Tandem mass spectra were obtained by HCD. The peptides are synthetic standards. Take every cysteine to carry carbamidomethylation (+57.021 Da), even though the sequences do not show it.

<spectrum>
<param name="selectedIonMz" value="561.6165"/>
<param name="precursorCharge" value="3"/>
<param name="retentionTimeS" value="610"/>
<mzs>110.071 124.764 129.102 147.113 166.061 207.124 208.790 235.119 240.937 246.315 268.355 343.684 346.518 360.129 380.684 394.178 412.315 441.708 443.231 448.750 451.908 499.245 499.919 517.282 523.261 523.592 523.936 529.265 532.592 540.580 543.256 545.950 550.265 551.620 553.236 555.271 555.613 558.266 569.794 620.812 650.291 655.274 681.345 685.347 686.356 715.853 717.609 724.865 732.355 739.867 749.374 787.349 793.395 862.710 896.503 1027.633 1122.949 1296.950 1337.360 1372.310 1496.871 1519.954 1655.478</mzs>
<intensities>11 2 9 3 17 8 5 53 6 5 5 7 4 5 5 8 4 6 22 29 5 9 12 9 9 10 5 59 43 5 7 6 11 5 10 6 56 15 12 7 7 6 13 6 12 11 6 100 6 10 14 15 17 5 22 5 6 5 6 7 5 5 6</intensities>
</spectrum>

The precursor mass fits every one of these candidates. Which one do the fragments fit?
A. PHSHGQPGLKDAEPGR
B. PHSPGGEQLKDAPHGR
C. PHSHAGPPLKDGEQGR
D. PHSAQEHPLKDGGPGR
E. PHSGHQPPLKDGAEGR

D fits best. Tally of matched b and y ions: 5 for A, 4 for B, 4 for C, 16 for D and 5 for E.

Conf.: firm, 99%
Explained peaks: 110.071 immonium H, 207.124 a2, 235.119 b2, 343.684 y7(2+), 394.178 b7(2+), 443.231 y5, 448.750 y9(2+), 499.245 b9(2+), 517.282 y10(2+), 529.265 y15(3+), 555.613 p-18(3+), 558.266 y6, 620.812 b11(2+), 650.291 b6, 681.345 y13(2+), 686.356 y7, 715.853 y14-18(2+), 724.865 y14(2+), 787.349 b7, 793.395 y15(2+), 896.503 y9